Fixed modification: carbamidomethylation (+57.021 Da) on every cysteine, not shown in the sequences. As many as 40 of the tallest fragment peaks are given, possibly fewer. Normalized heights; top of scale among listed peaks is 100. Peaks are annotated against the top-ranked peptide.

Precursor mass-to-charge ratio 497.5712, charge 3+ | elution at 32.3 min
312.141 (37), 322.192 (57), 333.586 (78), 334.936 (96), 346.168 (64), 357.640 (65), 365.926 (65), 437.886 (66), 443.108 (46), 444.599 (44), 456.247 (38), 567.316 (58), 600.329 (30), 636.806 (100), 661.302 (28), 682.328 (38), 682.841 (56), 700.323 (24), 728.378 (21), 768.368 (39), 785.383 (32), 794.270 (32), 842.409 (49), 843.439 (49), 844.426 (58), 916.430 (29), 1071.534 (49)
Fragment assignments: y2 (322.192), y5 (728.378), y6 (785.383), y7 (842.409), y11 2+ (636.806), y6-NH3 (768.368)
Potential peptides:
#1 AFDSDLGGYDKFR	0.90
Mods: none | Mass error: +5.4 ppm | Cleavages seen: 5 of 12 | From protein: Superoxide dismutase (BruAb1_0588, Q57EG8) | Protein positions: 100-112 | Residues the ladder does not order: A1-F2, D3-L6, Y9-K11, F12-R13

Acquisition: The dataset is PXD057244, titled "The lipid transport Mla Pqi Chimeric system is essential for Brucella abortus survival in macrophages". The sample was prepared from Brucella abortus. enzyme=trypsin. The experiment used timsTOF Pro as its mass spectrometer.